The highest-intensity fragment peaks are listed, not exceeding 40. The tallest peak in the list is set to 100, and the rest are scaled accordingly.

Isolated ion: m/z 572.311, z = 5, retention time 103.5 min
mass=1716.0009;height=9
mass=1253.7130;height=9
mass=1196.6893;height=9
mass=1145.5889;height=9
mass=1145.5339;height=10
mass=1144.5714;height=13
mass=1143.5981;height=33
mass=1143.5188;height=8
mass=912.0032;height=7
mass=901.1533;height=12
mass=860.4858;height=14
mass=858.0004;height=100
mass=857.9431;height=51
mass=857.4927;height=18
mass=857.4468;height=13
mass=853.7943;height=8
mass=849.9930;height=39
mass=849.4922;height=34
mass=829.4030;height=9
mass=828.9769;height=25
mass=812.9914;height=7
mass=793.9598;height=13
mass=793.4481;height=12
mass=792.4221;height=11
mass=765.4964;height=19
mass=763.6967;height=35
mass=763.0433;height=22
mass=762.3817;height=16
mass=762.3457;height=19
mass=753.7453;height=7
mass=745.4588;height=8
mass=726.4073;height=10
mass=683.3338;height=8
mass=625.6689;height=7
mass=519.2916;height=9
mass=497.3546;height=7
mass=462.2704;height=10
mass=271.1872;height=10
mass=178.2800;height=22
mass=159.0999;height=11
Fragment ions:
  159.10 z1
  683.33 c7
  753.75 c22^3
  792.42 c16^2
  912.00 z17^2
Shortlist: {"EPTSGPPAPGKLPHISSHPLLQDLAAAR": "60%", "none of these": "40%"}
Precursor neutral mass: 2856.519 Da

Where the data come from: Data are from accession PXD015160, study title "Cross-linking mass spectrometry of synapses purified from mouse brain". In terms of species, the sample is from Mus musculus. Synaptosomes cross-linked with 1 mM DSSO, urea denaturation, DTT/iodoacetamide, Lys-C and trypsin digestion, C18 desalting, SCX fractionation; C18 reversed-phase LC, Orbitrap Fusion CID-MS2-MS3-ETD-MS2. The sample was digested using trypsin. Instrument used: LTQ Orbitrap. Fragmentation used: ETD.